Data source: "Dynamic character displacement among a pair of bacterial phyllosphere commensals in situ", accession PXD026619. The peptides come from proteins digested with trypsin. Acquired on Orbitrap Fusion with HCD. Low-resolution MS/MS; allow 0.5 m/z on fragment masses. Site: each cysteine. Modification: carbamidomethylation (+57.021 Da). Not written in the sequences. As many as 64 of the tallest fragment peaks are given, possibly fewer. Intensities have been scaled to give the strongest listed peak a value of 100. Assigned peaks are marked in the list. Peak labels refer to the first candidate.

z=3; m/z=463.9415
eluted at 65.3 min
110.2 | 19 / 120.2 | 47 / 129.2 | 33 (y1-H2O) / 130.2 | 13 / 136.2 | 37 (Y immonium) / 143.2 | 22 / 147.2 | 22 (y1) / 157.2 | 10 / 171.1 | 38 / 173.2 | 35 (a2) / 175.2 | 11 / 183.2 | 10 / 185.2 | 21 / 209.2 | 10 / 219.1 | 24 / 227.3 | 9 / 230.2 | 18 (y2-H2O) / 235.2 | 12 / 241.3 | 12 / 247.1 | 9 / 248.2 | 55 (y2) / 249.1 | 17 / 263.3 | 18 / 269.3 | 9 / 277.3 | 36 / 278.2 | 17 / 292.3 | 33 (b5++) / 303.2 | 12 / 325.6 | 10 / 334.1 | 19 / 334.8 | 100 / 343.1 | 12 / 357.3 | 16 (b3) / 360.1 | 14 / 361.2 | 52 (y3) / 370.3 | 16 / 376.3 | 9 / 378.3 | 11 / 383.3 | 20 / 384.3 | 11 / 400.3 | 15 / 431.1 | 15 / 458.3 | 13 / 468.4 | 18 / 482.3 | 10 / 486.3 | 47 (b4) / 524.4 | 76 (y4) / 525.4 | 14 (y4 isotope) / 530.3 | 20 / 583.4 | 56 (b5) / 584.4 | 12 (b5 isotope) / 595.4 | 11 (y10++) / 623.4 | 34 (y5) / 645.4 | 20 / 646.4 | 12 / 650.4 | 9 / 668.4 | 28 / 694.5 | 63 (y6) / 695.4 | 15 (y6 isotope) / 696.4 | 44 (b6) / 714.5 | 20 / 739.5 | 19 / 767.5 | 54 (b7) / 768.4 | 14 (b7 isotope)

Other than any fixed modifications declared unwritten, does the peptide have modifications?
No, none.

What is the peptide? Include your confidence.
1. SIREPLAVYLTK	secure, 99%

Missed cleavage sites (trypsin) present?
1 found, after R3.

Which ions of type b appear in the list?
b3, b4, b5, b6 and b7.